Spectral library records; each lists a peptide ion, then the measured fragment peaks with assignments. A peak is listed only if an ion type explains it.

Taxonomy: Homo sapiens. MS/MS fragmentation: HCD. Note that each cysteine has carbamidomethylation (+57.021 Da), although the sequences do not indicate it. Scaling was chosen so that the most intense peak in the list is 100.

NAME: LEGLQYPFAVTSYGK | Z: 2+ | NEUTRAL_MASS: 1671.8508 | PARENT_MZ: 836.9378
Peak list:
(129.102 17) y_1-H2O
(136.076 14) imm. Y
(143.118 16) int. GL-CO
(147.113 8) y_1
(171.113 16) int. GL
(186.124 6) y_2-H2O
(187.071 7) int. EG
(201.123 5) int. VT
(204.134 19) y_2
(215.139 41) a_2
(217.133 10) int. PF-CO
(242.150 14) int. LQ
(243.134 48) b_2
(245.128 15) int. PF
(264.134 14) int. QY-CO
(282.145 10) b_3-H2O
(292.129 11) int. QY
(299.171 32) int. GLQ
(300.155 100) b_3
(316.165 33) int. PFA
(367.197 22) y_3
(385.245 27) a_4
(405.214 6) int. LQY
(413.239 10) b_4
(415.234 25) int. PFAV
(428.213 11) y_8-NH3 2+
(454.230 26) y_4
(479.231 6) int. YPFA
(485.259 7) y_9 2+
(516.282 10) int. PFAVT
(541.303 6) b_5
(555.278 51) y_5
(654.346 17) y_6
(725.381 17) y_7
END
Certainty: 90%